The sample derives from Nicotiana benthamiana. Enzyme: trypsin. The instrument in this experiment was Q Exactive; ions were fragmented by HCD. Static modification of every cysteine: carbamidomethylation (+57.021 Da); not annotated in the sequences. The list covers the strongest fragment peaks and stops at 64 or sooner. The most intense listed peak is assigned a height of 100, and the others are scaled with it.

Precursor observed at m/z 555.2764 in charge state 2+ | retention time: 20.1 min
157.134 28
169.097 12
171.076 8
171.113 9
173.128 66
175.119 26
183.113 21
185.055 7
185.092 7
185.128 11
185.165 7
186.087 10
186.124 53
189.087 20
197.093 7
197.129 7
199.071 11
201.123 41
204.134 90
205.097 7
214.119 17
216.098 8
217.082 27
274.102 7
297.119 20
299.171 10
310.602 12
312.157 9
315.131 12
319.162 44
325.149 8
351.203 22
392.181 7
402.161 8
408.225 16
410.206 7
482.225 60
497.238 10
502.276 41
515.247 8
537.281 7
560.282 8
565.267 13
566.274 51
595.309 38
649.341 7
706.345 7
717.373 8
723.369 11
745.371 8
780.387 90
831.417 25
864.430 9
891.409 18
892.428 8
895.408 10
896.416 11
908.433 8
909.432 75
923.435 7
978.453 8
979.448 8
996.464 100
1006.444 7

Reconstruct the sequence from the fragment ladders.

The precursor sits at m/z 555.2764 with charge 2+, so the neutral mass is 1108.538 Da.

y-ion ladder, read starting at the C-terminus, from H2O plus a proton (19.018):
y2 204.134: +185.116 = a gap that could be G + K
y3 319.162: +115.028 = D
y4 482.225: +163.063 = Y
y5 595.309: +113.084 = L/I
y6 723.369: +128.060 = Q
y7 780.387: +57.018 = G
y8 909.432: +129.045 = E
y9 996.464: +87.032 = S
From the last y ion to the intact peptide (MH+): 113.08 = L/I

Start at 1.007 (a proton) and follow the b series from the N-terminus:
b2 201.123: +200.116 = a gap that could be L/I + S, or T + V
b? 515.247: +314.124 = a gap that could be Q + W

What the steps support is LSEGQLYD[185.116 Da]; they leave the rest open. Any L could be I.

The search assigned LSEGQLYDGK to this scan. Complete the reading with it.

- GK: calculated 185.116, observed 185.116
Total: 1108.540 Da calculated, 1108.538 Da from the precursor.

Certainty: near certain, 99%
Fragment assignments: 996.464 y9+; 204.134 y2+; 780.387 y7+; 909.432 y8+; 173.128 a2+; 482.225 y4+; 186.124 y2-H2O+; 319.162 y3+; 201.123 b2+; 595.309 y5+; 217.082 internal SE; 183.113 b2-H2O+; 297.119 internal EGQ-H2O; 189.087 internal SE-CO; 315.131 internal EGQ; 723.369 y6+; 199.071 internal SE-H2O; 299.171 internal GQL; 497.238 b5-H2O+; 186.087 internal GQ; 312.157 b3-H2O+; 979.448 y9-H2O+ isotope; 402.161 internal SEGQ; 978.453 y9-H2O+; 515.247 b5+; 706.345 y6-NH3+; 392.181 internal LYD; 274.102 internal SEG